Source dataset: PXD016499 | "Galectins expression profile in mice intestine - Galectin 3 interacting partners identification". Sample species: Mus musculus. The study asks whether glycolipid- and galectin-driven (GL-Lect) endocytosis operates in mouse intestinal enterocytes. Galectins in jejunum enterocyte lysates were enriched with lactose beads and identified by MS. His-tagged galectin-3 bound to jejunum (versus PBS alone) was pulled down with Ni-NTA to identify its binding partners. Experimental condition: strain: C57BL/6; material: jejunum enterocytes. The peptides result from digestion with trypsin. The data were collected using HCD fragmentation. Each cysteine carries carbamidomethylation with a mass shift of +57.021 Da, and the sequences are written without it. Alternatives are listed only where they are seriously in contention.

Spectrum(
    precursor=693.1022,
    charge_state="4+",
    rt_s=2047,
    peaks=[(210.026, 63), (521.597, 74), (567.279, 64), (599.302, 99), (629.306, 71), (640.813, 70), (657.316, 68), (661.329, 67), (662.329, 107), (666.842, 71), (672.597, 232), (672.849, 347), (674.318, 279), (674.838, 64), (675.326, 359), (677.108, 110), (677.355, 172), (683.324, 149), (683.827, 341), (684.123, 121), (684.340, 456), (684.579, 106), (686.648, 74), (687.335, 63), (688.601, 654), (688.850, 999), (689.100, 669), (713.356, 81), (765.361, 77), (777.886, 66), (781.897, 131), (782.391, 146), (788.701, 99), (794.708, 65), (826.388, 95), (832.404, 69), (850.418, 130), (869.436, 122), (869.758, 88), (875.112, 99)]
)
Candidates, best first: unidentified